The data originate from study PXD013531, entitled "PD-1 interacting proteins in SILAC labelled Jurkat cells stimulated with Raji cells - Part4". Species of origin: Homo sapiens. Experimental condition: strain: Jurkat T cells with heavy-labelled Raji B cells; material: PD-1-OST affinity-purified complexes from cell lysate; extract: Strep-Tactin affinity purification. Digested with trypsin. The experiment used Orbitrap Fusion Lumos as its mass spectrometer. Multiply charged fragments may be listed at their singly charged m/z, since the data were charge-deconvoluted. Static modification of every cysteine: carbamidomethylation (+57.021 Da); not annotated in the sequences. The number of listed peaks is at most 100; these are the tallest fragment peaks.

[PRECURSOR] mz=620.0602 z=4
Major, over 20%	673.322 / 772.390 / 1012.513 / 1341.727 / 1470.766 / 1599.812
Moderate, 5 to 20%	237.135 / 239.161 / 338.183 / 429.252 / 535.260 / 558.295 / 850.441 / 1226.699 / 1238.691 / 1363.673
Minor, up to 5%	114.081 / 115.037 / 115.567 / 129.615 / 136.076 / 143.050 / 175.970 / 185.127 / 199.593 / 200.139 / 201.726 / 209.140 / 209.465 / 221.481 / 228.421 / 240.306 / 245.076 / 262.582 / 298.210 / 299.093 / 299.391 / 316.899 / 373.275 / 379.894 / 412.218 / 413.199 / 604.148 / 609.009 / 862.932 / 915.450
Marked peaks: y1 185.127, y3 429.252, y4 558.295, y5 673.322, y6 772.390
Possible sequences:
1) R[+10.0083]R[+10.0083]SSDPLGDTASNLGSAVDELMR[+10.0083]: tentative
Neutral mass: 2476.212 Da